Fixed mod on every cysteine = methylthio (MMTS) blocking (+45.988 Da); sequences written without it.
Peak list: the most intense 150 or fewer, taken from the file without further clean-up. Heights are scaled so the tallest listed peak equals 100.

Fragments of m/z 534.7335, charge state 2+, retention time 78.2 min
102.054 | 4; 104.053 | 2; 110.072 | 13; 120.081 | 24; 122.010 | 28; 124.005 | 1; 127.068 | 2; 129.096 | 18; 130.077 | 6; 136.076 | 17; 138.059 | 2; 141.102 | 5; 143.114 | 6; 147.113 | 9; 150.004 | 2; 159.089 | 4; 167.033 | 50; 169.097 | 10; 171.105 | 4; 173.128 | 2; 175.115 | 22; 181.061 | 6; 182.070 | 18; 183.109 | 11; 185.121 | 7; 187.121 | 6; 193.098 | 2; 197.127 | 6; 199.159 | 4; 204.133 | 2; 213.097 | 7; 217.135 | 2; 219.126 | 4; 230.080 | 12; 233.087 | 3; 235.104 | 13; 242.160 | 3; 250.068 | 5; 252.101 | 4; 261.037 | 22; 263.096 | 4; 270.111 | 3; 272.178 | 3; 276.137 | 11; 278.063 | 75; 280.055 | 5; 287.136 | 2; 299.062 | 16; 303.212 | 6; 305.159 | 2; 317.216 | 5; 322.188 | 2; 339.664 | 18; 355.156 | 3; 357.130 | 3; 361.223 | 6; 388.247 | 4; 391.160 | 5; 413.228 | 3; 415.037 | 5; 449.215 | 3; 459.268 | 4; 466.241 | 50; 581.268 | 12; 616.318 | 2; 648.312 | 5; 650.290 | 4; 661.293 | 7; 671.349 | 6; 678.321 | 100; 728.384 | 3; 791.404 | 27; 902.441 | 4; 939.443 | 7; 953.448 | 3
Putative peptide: CQLPDGSFR
Chance of being right: 99%
Modifications: only the fixed ones | Elemental formula: C44H69N13O14S2 | Theoretical neutral mass: 1067.4528 Da | Bonds covered: 5 of 8 | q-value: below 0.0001 | Measured neutral mass: 1067.452 Da | Order taken from the database: C1-Q2, G6-S7, F8-R9
Identified fragments: y6+ = 678.321 | b2+ = 278.063 | y4+ = 466.241 | a1+ = 122.010 | y7+ = 791.404 | imm. F = 120.081 | b2-NH3+ = 261.037 | y6++ = 339.664 | y5+ = 581.268 | y6-NH3+ = 661.293 | a2+ = 250.068 | y8-NH3+ = 902.441 | int PDG = 270.111 | y4-NH3+ = 449.215 | y2-NH3+ = 305.159 | y2+ = 322.188

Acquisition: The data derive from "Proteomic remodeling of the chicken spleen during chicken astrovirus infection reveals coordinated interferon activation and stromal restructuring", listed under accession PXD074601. The specimen is from Gallus gallus. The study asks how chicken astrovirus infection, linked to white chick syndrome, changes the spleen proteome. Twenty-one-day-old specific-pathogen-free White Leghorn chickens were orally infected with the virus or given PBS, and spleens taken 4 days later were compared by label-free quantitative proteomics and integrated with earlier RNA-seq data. Sample conditions: strain: specific-pathogen-free White Leghorn; material: spleen; time: 4 days post-infection. The digest was prepared with trypsin. The mass spectrometer was Q Exactive.